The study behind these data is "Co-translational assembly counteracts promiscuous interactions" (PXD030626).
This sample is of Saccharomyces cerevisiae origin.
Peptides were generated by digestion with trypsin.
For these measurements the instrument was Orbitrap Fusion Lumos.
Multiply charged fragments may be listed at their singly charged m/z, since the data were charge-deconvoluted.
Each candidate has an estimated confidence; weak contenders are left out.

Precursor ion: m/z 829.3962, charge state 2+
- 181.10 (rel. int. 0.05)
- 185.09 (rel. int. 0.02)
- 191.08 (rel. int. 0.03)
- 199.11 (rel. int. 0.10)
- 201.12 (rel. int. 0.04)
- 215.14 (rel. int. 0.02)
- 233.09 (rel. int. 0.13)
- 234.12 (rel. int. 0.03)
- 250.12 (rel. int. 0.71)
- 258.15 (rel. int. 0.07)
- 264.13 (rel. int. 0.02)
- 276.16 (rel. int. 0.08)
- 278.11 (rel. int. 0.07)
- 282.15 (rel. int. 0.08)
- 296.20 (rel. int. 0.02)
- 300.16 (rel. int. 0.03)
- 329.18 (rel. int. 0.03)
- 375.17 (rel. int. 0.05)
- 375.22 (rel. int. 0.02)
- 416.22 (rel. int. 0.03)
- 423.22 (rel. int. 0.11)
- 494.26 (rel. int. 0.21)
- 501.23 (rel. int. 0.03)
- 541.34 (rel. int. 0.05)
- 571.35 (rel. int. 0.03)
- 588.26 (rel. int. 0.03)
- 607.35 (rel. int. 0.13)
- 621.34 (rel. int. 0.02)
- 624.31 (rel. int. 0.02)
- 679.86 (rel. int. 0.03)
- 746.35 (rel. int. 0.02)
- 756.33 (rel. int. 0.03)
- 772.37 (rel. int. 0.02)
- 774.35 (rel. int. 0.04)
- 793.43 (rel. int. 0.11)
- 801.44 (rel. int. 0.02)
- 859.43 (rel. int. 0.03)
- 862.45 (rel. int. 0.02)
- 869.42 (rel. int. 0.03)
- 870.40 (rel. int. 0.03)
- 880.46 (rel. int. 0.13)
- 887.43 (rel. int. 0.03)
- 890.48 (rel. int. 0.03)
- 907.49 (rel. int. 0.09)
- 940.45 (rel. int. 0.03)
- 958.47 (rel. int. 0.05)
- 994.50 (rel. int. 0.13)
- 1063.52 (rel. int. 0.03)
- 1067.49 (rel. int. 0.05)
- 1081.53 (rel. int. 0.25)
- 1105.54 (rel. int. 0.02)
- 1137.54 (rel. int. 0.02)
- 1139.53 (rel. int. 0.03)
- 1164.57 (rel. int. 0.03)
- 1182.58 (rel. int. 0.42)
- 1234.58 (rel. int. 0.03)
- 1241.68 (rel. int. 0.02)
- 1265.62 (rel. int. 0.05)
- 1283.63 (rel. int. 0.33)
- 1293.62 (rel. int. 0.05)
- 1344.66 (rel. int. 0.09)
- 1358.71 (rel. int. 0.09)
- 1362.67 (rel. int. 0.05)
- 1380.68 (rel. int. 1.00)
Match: NYPTTSNSWLAFEK (prob. 0.99)
Mods: none
Error: -0.3 ppm
Intensity explained: 75%
Backbone bonds with an ion: 12 of 13
Protein match: Midasin (MDN1, Q12019)
Organism: Saccharomyces cerevisiae
Order not fixed by the main ion series: E13-K14
Explained peaks: 181.10 = PT-H2O internal, 199.11 = PT internal, 250.12 = a2, 258.15 = y2-H2O, 276.16 = y2, 278.11 = b2, 282.15 = PTT-H2O internal, 300.16 = PTT internal, 375.17 = b3, 423.22 = y3, 494.26 = y4, 501.23 = PTTSN internal, 588.26 = PTTSNS internal, 607.35 = y5, 772.37 = y13++, 793.43 = y6, 862.45 = y7-H2O, 880.46 = y7, 994.50 = y8, 1063.52 = y9-H2O, 1081.53 = y9, 1164.57 = y10-H2O, 1182.58 = y10, 1265.62 = y11-H2O, 1283.63 = y11, 1362.67 = y12-H2O, 1380.68 = y12